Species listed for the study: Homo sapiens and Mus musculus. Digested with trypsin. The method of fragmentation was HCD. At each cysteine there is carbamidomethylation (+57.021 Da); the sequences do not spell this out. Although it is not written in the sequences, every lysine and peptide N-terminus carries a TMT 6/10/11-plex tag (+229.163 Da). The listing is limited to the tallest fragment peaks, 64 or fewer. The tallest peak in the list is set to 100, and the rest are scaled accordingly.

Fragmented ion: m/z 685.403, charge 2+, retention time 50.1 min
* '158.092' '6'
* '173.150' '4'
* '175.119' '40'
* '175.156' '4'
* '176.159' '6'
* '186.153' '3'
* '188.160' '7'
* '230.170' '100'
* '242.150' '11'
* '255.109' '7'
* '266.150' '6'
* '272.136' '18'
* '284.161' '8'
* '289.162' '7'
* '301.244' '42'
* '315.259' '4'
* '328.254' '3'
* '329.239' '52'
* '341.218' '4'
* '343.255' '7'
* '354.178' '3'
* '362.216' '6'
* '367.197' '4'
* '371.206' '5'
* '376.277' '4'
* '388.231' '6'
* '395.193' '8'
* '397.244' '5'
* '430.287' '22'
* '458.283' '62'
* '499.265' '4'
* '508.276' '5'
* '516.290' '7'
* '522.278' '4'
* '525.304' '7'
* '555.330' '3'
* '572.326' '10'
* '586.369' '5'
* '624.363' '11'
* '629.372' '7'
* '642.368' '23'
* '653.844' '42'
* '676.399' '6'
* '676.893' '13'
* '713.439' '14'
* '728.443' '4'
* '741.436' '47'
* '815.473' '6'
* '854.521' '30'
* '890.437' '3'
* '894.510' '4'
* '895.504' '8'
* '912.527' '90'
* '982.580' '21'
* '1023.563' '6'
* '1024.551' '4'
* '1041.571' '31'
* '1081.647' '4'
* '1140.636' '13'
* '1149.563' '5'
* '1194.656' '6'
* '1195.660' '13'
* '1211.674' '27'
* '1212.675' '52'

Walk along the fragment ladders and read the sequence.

With a charge of 2+, the precursor at m/z 685.403 amounts to 1368.791 Da as a neutral molecule.

Reading the y ions from the C-terminus, with water plus a proton (19.018) as the start:
y1 175.119: +156.101 = R
y2 289.162: +114.043 = N
y3 388.231: +99.069 = V
y4 516.290: +128.059 = Q
y5 629.372: +113.082 = L/I
y6 728.443: +99.071 = V
y7 815.473: +87.030 = S
y8 912.527: +97.054 = P
y9 1041.571: +129.044 = E
The gap from the last y ion to the whole peptide (MH+) is 328.23, which corresponds to V with the terminal +229.16

b ions, from the N-terminus, starting at a proton (1.007):
b1 329.239: +328.232 = V with the terminal +229.16
b2 458.283: +129.044 = E
b3 555.330: +97.047 = P
b4 642.368: +87.038 = S
b5 741.436: +99.068 = V
b6 854.521: +113.085 = L/I
b7 982.580: +128.059 = Q
b8 1081.647: +99.067 = V
The last b ion falls 270.14 short of MH+ minus water, which corresponds to perhaps N + R (order unknown)

VEPSVLQVNR matches; calculated mass 1368.793 Da. The ladders do not distinguish L from I.

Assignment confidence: confident, 99%
Matched peaks:
158.092 → y1-NH3
175.119 → y1
230.170 → cleaved tag
242.150 → int LQ
266.150 → int PSV-H2O
272.136 → y2-NH3
284.161 → int PSV
289.162 → y2
301.244 → a1
329.239 → b1
341.218 → int VLQ
371.206 → y3-NH3
388.231 → y3
397.244 → int PSVL
430.287 → a2
458.283 → b2
499.265 → y4-NH3
516.290 → y4
525.304 → int PSVLQ
555.330 → b3
624.363 → b4-H2O
629.372 → y5
642.368 → b4
676.399 → p-H2O++
676.893 → p-NH3++
713.439 → a5
728.443 → y6
741.436 → b5
815.473 → y7
854.521 → b6
894.510 → y8-H2O
895.504 → y8-NH3
912.527 → y8
982.580 → b7
1023.563 → y9-H2O
1024.551 → y9-NH3
1041.571 → y9
1081.647 → b8